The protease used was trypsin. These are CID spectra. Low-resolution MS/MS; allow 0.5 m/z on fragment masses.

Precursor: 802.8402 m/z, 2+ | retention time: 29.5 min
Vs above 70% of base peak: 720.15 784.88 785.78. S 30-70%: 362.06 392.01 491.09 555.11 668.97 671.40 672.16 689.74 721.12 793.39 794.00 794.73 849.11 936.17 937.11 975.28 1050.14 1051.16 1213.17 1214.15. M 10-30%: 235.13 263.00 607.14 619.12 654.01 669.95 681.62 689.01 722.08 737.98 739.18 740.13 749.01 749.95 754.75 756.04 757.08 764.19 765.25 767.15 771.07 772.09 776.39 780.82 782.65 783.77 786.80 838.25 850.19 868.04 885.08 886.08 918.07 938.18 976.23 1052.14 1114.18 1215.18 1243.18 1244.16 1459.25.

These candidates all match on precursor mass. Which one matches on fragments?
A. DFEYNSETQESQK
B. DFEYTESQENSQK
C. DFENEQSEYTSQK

A

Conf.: confident, 99%
Marked peaks: 263.00 (b2) | 362.06 (y3) | 392.01 (b3) | 491.09 (y4) | 555.11 (b4) | 607.14 (y10 2+) | 619.12 (y5) | 668.97 (b5) | 669.95 (b5 M+1) | 672.16 (y11 2+) | 720.15 (y6) | 721.12 (y6 M+1) | 737.98 (b6-H2O) | 739.18 (b6-NH3) | 756.04 (b6) | 794.00 (parent-H2O 2+) | 849.11 (y7) | 850.19 (y7 M+1) | 868.04 (b7-NH3) | 885.08 (b7) | 886.08 (b7 M+1) | 936.17 (y8) | 937.11 (y8 M+1) | 1050.14 (y9) | 1051.16 (y9 M+1) | 1114.18 (b9) | 1213.17 (y10) | 1214.15 (y10 M+1) | 1243.18 (b10) | 1244.16 (b10 M+1)